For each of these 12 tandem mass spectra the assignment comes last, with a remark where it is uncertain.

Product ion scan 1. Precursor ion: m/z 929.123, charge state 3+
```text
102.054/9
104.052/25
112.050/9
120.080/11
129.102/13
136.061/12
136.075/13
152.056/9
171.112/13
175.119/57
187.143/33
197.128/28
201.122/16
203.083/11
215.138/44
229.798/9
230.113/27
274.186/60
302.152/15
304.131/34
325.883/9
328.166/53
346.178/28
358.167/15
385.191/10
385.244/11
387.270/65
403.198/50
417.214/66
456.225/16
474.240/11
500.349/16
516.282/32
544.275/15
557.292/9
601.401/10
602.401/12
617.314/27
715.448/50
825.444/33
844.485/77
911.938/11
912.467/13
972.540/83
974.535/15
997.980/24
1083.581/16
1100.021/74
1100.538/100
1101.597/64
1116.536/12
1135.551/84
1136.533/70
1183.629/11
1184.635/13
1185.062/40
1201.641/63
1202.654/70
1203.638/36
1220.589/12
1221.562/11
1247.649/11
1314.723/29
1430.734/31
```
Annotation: y1 at 175.119, y2 at 274.186, y3 at 387.270, y4 at 500.349, y5 at 601.401, y6 at 715.448, y7 at 844.485, y8 at 972.540, y10 at 1201.641, y11 at 1314.723, y17++ at 997.980, y19++ at 1100.021, y20++ at 1135.551, y21++ at 1185.062, y22++ at 1220.589, b2 at 215.138, b3 at 346.178, b4 at 417.214, b5 at 516.282, y9-NH3 at 1083.581, y10-H2O at 1183.629, y10-NH3 at 1184.635, b2-H2O at 197.128, b3-H2O at 328.166, a2 at 187.143, int(AV) at 171.112, int(MA) at 203.083, int(TQ) at 230.113, int(MAV) at 302.152, int(TMA) at 304.131, int(TQQ) at 358.167, int(TMAV) at 403.198, E immonium at 102.054, M immonium at 104.052, F immonium at 120.080, y10 M+1 at 1202.654
Best match: ITMAVAGFGDEEIDITQQENTLIVR plus a sodium ion in place of a proton (+21.982 Da), site not determined
Assignment confidence: 90%

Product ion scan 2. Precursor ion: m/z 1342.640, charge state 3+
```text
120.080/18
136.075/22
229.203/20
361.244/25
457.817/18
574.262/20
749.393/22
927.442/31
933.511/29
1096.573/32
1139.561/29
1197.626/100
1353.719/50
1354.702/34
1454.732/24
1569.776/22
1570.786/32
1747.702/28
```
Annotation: y3 at 361.244, y7 at 749.393, y9 at 933.511, y10 at 1096.573, y11 at 1197.626, y13 at 1353.719, y15 at 1569.776, y21++ at 1139.561, b5 at 574.262, F immonium at 120.080, Y immonium at 136.075, y15 M+1 at 1570.786
Best match: GKEMQPEGGASNDDFIAPSYTFIDTGVTYALTDTATIK with an M+1 precursor
Assignment confidence: 45%
Alternatives: GKEMQPEGGASNDDFIAPSYTFIDTGVTYALTDTATLK with an M+1 precursor 10%
Leucine and isoleucine cannot be told apart here.

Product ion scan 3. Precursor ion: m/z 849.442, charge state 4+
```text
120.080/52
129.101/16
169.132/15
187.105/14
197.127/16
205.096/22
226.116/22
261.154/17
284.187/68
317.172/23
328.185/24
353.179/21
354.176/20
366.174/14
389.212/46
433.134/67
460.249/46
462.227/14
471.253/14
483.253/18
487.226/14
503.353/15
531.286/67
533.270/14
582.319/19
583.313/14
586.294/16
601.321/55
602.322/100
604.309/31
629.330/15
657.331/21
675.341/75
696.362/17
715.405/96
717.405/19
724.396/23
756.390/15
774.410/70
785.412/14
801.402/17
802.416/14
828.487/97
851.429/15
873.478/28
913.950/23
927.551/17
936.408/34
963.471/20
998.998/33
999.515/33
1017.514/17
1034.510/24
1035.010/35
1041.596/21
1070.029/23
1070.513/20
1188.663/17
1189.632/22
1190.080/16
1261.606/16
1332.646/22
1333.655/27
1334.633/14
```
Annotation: y2 at 261.154, y4 at 389.212, y5 at 460.249, y6 at 531.286, y7 at 602.322, y8 at 715.405, y9 at 828.487, y10 at 927.551, y11 at 1041.596, y12 at 1188.663, y17++ at 913.950, y18++ at 963.471, y19++ at 998.998, y20++ at 1034.510, y21++ at 1070.029, y26++ at 1261.606, b2 at 205.096, b5 at 462.227, b6 at 533.270, b7 at 604.309, b8 at 675.341, b9 at 774.410, b10 at 873.478, y1-H2O at 129.101, b7-H2O at 586.294, b8-H2O at 657.331, b9-H2O at 756.390, b12-H2O at 999.515, int(VS) at 187.105, int(GPA) at 226.116, F immonium at 120.080, y20++ M+1 at 1035.010
Best match: FGVSAAAAVVSGPAAAAAVEEQTEFNVILAAAGANK with a sodium ion in place of a proton (+21.982 Da); the site is not settled
Assignment confidence: 90%

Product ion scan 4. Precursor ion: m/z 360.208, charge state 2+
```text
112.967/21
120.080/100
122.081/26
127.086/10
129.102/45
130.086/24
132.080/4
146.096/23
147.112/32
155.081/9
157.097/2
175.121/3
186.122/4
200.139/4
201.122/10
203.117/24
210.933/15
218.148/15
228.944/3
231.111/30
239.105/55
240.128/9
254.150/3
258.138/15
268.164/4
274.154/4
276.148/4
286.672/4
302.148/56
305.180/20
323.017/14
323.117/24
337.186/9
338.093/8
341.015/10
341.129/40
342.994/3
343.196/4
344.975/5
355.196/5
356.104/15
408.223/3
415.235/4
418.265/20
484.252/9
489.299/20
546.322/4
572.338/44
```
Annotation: y1 at 147.112, y2 at 218.148, y3 at 305.180, y4 at 418.265, y5 at 489.299, y6 at 546.322, b2 at 231.111, b3 at 302.148, b4 at 415.235, y1-H2O at 129.102, y1-NH3 at 130.086, y2-H2O at 200.139, y2-NH3 at 201.122, b5-H2O at 484.252, a1 at 146.096, a2 at 203.117, a3 at 274.154, int(ALSA) at 343.196, F immonium at 120.080
Best match: [Delta:H(2)C(2)]-FGALSAK
Assignment confidence: 85%
Order taken from the database: none

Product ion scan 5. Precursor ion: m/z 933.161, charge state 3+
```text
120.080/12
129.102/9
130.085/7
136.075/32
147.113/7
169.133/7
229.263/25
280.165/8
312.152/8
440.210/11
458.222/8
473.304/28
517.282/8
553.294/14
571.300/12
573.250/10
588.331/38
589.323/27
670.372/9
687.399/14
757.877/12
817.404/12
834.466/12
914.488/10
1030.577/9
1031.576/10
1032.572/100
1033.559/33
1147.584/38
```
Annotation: y1 at 147.113, y5 at 473.304, y6 at 588.331, y7 at 687.399, y8 at 834.466, y10 at 1032.572, y11 at 1147.584, b6 at 589.323, b10 at 1030.577, y1-H2O at 129.102, y1-NH3 at 130.085, b5-H2O at 458.222, b6-H2O at 571.300, b7-H2O at 670.372, F immonium at 120.080, Y immonium at 136.075, b10 M+1 at 1031.576
Best match: TTTTALVTQIYSEAGLDPTFVN[Deamidated]GGLVK
Assignment confidence: 90%
Order taken from the database: T1-L6, V7-I10, Y11-L16, P18-T19, G23-V26

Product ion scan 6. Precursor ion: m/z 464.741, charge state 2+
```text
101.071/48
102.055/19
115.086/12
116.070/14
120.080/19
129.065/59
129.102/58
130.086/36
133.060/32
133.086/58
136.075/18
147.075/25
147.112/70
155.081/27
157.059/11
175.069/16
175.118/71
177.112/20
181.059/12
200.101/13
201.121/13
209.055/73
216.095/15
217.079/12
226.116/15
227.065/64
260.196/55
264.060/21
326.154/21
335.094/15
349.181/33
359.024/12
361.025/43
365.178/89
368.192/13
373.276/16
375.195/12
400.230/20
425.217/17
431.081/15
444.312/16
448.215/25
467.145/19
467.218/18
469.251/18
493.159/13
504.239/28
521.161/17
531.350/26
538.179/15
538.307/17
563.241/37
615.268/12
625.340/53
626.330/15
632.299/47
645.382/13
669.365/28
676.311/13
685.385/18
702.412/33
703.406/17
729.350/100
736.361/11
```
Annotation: y1 at 147.112, y2 at 260.196, y3 at 373.276, y4 at 444.312, y5 at 531.350, y6 at 645.382, y7 at 702.412, b2 at 227.065, y1-H2O at 129.102, y1-NH3 at 130.086, y7-NH3 at 685.385, b2-H2O at 209.055, b5-H2O at 467.145, b6-H2O at 538.179, a1 at 102.055
Best match: EN[Ammonia-loss]GNSAILK
Assignment confidence: 75%

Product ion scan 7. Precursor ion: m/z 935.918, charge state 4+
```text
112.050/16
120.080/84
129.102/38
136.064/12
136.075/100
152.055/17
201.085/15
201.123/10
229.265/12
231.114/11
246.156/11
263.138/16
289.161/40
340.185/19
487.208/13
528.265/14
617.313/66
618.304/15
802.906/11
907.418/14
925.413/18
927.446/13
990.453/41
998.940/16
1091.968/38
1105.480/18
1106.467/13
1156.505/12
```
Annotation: y2 at 289.161, y9 at 990.453, y10 at 1105.480, y17++ at 925.413, y18++ at 998.940, y20++ at 1091.968, y21++ at 1156.505, b2 at 201.085, y9-NH3++ at 487.208, int(SL) at 201.123, F immonium at 120.080, Y immonium at 136.075
Best match: AEINDSLYGVGFYEGEFTTNDQGKN[Deamidated]ASNNSLDNR
Assignment confidence: 55%

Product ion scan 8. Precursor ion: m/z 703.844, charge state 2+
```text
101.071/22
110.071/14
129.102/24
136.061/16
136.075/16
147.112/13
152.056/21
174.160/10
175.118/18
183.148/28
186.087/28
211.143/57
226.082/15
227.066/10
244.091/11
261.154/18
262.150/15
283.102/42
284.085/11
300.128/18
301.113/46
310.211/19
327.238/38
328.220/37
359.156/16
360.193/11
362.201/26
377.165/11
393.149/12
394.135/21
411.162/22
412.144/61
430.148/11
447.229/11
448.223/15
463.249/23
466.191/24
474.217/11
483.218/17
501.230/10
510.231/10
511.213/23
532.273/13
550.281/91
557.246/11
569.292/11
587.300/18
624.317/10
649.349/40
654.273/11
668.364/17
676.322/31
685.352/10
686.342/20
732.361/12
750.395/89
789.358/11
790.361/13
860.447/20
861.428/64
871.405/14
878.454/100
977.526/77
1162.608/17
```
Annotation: y1 at 147.112, y2 at 261.154, y3 at 362.201, y4 at 463.249, y5 at 550.281, y6 at 649.349, y7 at 750.395, y8 at 878.454, y9 at 977.526, y11 at 1162.608, b2 at 244.091, b3 at 301.113, y1-H2O at 129.102, y5-H2O at 532.273, y8-H2O at 860.447, y8-NH3 at 861.428, b2-H2O at 226.082, b2-NH3 at 227.066, b3-H2O at 283.102, b3-NH3 at 284.085, b4-H2O at 411.162, b4-NH3 at 412.144, b5-H2O at 510.231, b5-NH3 at 511.213, int(GQ) at 186.087, int(NGQ) at 300.128, Q immonium at 101.071
Best match: ENGQVQTVSTTNK with an M+1 precursor
Assignment confidence: 80%
Alternatives: ENGQ[Deamidated]VQTVSTTNK 10%

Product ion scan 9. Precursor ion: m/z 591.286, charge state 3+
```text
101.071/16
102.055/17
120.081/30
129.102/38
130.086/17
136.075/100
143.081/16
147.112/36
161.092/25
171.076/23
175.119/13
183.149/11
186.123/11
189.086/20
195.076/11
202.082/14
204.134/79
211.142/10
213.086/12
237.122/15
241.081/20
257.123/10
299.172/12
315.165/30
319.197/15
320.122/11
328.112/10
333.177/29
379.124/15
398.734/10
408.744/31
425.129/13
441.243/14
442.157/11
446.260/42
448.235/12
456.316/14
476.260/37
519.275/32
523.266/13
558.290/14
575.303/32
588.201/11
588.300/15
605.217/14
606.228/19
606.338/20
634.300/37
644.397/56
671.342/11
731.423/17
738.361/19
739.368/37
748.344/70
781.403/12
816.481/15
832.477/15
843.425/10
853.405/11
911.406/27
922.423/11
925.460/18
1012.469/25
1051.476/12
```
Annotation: y1 at 147.112, y3 at 319.197, y4 at 448.235, y5 at 519.275, y6 at 634.300, y7 at 748.344, y8 at 911.406, b3 at 299.172, b5 at 441.243, y1-H2O at 129.102, y1-NH3 at 130.086, b7-H2O at 671.342, b9-H2O at 843.425, int(GQA) at 257.123, Q immonium at 101.071, E immonium at 102.055, F immonium at 120.081, Y immonium at 136.075
Best match: LGQAAFTATYNN[Deamidated]AETAK
Assignment confidence: 95%
Order taken from the database: L1-Q3, F6-T9, T15-A16

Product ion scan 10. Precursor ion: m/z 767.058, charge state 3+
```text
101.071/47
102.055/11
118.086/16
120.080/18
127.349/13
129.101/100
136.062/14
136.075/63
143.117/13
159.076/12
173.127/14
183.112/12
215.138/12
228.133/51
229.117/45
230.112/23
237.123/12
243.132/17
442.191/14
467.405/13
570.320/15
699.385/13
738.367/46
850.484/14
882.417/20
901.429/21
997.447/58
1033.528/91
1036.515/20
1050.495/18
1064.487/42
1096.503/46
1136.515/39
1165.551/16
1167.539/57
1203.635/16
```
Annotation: y1 at 118.086, y9 at 997.447, y10 at 1096.503, y11 at 1167.539, b11 at 1033.528, b13 at 1203.635, y2-H2O at 228.133, y2-NH3 at 229.117, b7-H2O at 699.385, Q immonium at 101.071
Best match: KVSISTTMGAGVAVDQNTLSAQV with a sodium ion in place of a proton (+21.982 Da); the site is not settled
Assignment confidence: 40%

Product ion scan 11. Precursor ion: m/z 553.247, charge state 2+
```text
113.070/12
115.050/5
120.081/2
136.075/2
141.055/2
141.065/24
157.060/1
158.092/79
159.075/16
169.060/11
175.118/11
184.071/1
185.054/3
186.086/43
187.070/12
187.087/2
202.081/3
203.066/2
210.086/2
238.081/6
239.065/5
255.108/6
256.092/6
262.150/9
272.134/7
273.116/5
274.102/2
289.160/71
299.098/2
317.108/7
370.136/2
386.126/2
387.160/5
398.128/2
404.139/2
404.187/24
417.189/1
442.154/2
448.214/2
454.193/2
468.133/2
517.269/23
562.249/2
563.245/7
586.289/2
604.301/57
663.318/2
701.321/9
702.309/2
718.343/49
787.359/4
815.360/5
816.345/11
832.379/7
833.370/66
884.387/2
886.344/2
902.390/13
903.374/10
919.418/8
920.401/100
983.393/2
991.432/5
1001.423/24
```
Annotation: y1 at 175.118, y2 at 289.160, y3 at 404.187, y4 at 517.269, y5 at 604.301, y6 at 718.343, y7 at 833.370, y7++ at 417.189, y8 at 920.401, y9 at 991.432, b2 at 186.086, b3 at 273.116, b7 at 702.309, y2-NH3 at 272.134, y3-NH3 at 387.160, y5-H2O at 586.289, y6-NH3 at 701.321, y7-H2O at 815.360, y7-NH3 at 816.345, y8-H2O at 902.390, y8-NH3 at 903.374, b2-NH3 at 169.060, b3-H2O at 255.108, b3-NH3 at 256.092, b4-H2O at 370.136, a2 at 158.092, int(AS-H2O) at 141.065, int(AS) at 159.075, int(NS-H2O) at 184.071, int(SN[Deamidated]-H2O) at 185.054, int(NS) at 202.081, int(SN[Deamidated]) at 203.066, int(ASN[Deamidated]) at 274.102, int(SN[Deamidated]N-H2O) at 299.098, int(SN[Deamidated]N) at 317.108, int(SN[Deamidated]NS) at 404.139
Best match: NASN[Deamidated]NSLDNR
Assignment confidence: 99%
Order taken from the database: none

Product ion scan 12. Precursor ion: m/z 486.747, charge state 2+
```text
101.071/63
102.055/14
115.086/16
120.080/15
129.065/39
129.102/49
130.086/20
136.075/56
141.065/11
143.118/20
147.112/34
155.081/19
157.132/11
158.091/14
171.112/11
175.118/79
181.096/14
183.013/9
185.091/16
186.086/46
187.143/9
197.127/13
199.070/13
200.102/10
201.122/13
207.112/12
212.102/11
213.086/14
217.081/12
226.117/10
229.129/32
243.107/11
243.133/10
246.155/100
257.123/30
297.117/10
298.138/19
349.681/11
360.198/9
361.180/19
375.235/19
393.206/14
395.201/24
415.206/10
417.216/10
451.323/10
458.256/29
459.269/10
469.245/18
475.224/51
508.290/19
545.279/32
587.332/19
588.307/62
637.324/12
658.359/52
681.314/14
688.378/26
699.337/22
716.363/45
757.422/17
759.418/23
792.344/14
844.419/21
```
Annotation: y1 at 175.118, y2 at 246.155, y3 at 361.180, y4 at 475.224, y5 at 588.307, y6 at 716.363, y8 at 844.419, b2 at 129.065, b3 at 186.086, b4 at 257.123, y2-NH3 at 229.129, y6-NH3 at 699.337, a2 at 101.071, a3 at 158.091, int(AQ) at 200.102
Best match: GAGAQLNN[Deamidated]AR
Assignment confidence: 85%
Alternatives: GAGAQLN[Deamidated]NAR 10%
The site of the modification is ambiguous.
Order taken from the database: G1-A2

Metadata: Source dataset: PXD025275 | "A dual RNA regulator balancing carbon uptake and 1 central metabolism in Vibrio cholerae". Taxonomy: Vibrio cholerae O1 biovar El Tor str. N16961. Enzymatic digestion was performed using trypsin. Spectra were acquired by HCD fragmentation; the instrument was Q Exactive Plus.